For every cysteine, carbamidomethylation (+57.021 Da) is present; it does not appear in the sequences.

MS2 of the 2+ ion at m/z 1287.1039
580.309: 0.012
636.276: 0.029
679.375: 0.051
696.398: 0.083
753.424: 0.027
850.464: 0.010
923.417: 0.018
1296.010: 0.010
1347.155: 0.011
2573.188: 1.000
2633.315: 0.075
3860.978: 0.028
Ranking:
1. NGVNVLVGPIFDYDYDGVSDSAEK [0.60]
2. something else [0.40]
Precursor neutral mass: 2572.193 Da
Ion assignments: 636.28 (y6); 696.40 (b7); 753.42 (b8); 850.46 (b9); 580.31 (b6-17); 679.38 (b7-17); 2573.19 (precursor)

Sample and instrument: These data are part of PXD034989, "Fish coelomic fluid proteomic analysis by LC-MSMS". Proteolytic enzyme: trypsin. The peptides were measured on timsTOF Pro.